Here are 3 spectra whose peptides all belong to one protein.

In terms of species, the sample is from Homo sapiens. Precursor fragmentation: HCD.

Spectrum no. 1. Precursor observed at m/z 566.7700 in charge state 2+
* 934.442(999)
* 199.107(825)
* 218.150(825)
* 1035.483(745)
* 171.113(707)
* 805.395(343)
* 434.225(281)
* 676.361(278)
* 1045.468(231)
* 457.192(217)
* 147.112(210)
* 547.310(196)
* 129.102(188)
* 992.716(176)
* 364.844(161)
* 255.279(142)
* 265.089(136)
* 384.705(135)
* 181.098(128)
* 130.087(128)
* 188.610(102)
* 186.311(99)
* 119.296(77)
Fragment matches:
| m/z | ion |
|---|---|
| 147.112 | y1 |
| 218.150 | y2 |
| 434.225 | y4 |
| 547.310 | y5 |
| 676.361 | y6 |
| 805.395 | y7 |
| 934.442 | y8 |
| 1035.483 | y9 |
| 199.107 | b2 |
| 457.192 | b4 |
| 129.102 | y1-H2O |
| 130.087 | y1-NH3 |
| 181.098 | b2-H2O |
| 171.113 | a2 |
Interpretation: PTEEELSEAK (99%)

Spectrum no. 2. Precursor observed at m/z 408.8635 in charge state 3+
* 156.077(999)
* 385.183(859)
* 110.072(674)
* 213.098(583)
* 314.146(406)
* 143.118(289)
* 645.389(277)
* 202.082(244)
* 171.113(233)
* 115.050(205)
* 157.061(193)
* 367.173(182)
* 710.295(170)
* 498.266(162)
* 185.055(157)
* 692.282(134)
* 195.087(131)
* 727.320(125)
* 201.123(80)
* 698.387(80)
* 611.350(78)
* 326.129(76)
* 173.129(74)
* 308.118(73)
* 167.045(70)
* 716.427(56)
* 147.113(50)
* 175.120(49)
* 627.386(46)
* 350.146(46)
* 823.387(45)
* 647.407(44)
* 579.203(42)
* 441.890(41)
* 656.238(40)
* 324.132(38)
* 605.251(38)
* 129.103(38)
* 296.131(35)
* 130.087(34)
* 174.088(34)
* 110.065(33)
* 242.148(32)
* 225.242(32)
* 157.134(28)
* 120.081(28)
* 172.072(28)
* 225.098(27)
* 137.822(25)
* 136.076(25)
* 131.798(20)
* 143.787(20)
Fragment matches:
| m/z | ion |
|---|---|
| 156.077 | y1 |
| 213.098 | y2 |
| 314.146 | y3 |
| 385.183 | y4 |
| 498.266 | y5 |
| 611.350 | y6 |
| 698.387 | y7 |
| 202.082 | b2 |
| 727.320 | b7 |
| 195.087 | y2-H2O |
| 367.173 | y4-H2O |
| 185.055 | b2-NH3 |
| 710.295 | b7-NH3 |
| 174.088 | a2 |
| 172.072 | int(NG) |
| 173.129 | int(SL-CO) |
| 201.123 | int(SL) |
| 225.098 | int(HS) |
| 326.129 | int(GMH) |
| 110.072 | imm H |
Interpretation: SNGMHSLIATGH (99%)

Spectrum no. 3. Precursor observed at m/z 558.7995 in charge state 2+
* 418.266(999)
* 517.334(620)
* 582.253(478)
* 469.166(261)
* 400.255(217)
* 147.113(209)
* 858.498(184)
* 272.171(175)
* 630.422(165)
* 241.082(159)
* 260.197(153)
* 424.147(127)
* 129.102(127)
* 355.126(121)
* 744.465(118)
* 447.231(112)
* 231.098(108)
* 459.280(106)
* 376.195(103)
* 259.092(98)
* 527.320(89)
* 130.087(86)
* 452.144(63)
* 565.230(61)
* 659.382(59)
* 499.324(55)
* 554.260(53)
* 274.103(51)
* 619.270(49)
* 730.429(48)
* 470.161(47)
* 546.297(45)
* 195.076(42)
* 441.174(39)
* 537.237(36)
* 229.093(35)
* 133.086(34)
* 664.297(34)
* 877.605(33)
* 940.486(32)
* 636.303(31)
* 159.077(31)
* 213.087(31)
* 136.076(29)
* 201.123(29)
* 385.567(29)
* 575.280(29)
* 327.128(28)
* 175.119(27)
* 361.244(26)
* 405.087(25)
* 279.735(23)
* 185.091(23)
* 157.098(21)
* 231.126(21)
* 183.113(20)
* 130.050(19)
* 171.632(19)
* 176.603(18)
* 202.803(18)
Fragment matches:
| m/z | ion |
|---|---|
| 147.113 | y1 |
| 260.197 | y2 |
| 361.244 | y3 |
| 418.266 | y4 |
| 517.334 | y5 |
| 630.422 | y6 |
| 744.465 | y7 |
| 858.498 | y8 |
| 259.092 | b2 |
| 129.102 | y1-H2O |
| 130.087 | y1-NH3 |
| 400.255 | y4-H2O |
| 499.324 | y5-H2O |
| 241.082 | b2-H2O |
| 355.126 | b3-H2O |
| 469.166 | b4-H2O |
| 582.253 | b5-H2O |
| 231.098 | a2 |
| 157.098 | int(VG) |
| 159.077 | int(GT) |
| 229.093 | int(NN) |
Interpretation: EENNLVGTLK (99%)

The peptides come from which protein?
Pre-rRNA-processing protein TSR1 homolog (TSR1, Q2NL82).

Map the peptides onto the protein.
EENNLVGTLK (264-273), PTEEELSEAK (371-380), SNGMHSLIATGH (672-683).

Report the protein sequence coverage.
They cover 32 of 804 residues (4%).